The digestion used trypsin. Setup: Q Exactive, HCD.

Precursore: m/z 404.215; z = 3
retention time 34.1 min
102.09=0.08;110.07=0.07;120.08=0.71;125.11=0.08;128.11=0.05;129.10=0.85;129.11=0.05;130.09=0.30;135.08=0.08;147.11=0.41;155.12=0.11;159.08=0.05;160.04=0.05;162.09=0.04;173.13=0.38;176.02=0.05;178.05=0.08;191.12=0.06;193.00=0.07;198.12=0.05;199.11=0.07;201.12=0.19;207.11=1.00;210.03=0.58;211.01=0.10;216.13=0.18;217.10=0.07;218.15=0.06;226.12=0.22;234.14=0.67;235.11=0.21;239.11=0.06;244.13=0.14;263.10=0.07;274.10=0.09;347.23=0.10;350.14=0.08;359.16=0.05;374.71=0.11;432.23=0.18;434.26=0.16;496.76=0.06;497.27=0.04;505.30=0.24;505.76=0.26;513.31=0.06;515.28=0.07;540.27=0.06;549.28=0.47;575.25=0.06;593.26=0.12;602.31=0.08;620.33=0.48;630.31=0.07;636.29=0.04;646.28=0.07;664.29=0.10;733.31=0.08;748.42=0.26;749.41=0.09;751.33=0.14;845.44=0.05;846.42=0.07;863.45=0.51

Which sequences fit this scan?
LSFDKDASISK
Confidence: very strong
Competing matches: none in contention

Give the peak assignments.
[(147.11, "y1"), (234.14, "y2"), (347.23, "y3"), (434.26, "y4"), (505.30, "y5"), (620.33, "y6"), (748.42, "y7"), (374.71, "y7^2"), (863.45, "y8"), (432.23, "y8^2"), (505.76, "y9^2"), (549.28, "y10^2"), (201.12, "b2"), (129.10, "y1-H2O"), (130.09, "y1-NH3"), (216.13, "y2-H2O"), (602.31, "y6-H2O"), (845.44, "y8-H2O"), (846.42, "y8-NH3"), (496.76, "y9-H2O^2"), (540.27, "y10-H2O^2"), (173.13, "a2"), (159.08, "internal AS"), (207.11, "internal SF-CO"), (217.10, "internal SF-H2O"), (235.11, "internal SF"), (244.13, "internal DK"), (263.10, "internal FD"), (274.10, "internal DAS"), (350.14, "internal SFD"), (359.16, "internal DKD"), (120.08, "immonium F")]

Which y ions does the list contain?
y1, y2, y3, y4, y5, y6, y7, y8, y9 and y10.

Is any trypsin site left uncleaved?
Missed sites: 1, after K5.

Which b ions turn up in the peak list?
b2.